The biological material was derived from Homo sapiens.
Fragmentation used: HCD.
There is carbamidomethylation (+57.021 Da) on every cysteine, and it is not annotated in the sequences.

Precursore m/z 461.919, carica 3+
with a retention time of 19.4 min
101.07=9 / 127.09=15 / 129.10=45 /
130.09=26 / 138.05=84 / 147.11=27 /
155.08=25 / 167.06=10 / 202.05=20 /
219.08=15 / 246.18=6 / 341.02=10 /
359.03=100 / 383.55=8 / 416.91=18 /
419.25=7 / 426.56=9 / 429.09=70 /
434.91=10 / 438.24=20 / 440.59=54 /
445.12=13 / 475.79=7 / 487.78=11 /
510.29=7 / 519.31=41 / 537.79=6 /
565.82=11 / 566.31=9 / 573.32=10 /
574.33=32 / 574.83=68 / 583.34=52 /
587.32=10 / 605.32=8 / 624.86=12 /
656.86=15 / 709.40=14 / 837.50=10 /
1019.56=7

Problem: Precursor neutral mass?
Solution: Neutral mass = 3 × (m/z − 1.00728) = 1382.735 Da.

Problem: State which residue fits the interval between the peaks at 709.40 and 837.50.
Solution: The residue matching the gap of 128.10 is lysine (K), residue mass 128.09.

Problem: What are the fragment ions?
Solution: 147.11 y1, 246.18 y2, 709.40 y6, 837.50 y7, 419.25 y7++, 475.79 y8++, 519.31 y9++, 583.34 y10++, 656.86 y11++, 438.24 y11+++, 219.08 b2, 129.10 y1-H2O, 130.09 y1-NH3, 574.33 y10-H2O++, 574.83 y10-NH3++, 624.86 y11-CH4SO++, 155.08 b2-CH4SO, 440.59 prec-CH4SO+++, 101.07 immonium Q

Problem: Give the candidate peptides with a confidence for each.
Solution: AM(+15.99)QSLKSRGYVK
How sure: confident